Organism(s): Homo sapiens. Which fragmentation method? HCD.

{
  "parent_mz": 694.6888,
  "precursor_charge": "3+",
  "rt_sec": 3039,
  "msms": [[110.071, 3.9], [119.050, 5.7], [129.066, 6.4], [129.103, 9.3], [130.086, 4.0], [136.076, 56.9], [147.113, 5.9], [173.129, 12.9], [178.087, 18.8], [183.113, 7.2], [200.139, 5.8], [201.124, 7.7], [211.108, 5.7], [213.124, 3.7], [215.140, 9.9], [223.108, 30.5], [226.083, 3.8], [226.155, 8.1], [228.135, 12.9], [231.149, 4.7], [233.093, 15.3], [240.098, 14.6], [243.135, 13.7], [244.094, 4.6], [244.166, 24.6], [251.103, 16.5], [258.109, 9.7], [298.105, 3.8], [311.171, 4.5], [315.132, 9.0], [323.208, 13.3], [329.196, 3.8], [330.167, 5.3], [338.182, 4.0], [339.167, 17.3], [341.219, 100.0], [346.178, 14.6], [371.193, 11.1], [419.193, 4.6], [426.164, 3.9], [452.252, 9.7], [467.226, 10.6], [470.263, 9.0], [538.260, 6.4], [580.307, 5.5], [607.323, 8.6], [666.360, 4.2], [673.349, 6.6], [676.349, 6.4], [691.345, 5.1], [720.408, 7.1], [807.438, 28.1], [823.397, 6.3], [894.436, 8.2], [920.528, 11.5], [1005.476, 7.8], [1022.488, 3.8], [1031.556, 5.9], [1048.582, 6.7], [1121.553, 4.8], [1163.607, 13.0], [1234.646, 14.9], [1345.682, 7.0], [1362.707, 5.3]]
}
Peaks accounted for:
y1 147.113
y2 244.166
y3 341.219
y4 470.263
y5 607.323
y6 720.408
y7 807.438
y8 920.528
y9 1048.582
y10 1163.607
y11 1234.646
y12 1362.707
b2 251.103
y1-18 129.103
y1-17 130.086
y2-18 226.155
y3-18 323.208
y4-18 452.252
y9-17 1031.556
y12-17 1345.682
y12-17^2+ 673.349
b2-18 233.093
b3-18 346.178
a2 223.108
internal SL-28 173.129
internal SL-18 183.113
internal QV-28 200.139
internal SL 201.124
internal LE-28 215.140
internal QV 228.135
internal EQ-18 240.098
internal LE 243.135
internal DQ 244.094
internal EQ 258.109
internal QAD 315.132
internal SLE 330.167
internal SLH 338.182
internal LEQ 371.193
internal SLHE 467.226
imm H 110.071
imm Y 136.076
Proposed peptide: YSLEQVQADQISLHEPPK 99%
Modifications: none; Molecular formula: C92H144N24O31; Precursor mass error: +0.8 ppm; Backbone bonds with an ion: 13 of 17; From protein: Kelch-like protein 22 (KLHL22, Q53GT1); Position in protein: 222-239; Precursor neutral mass: 2081.045 Da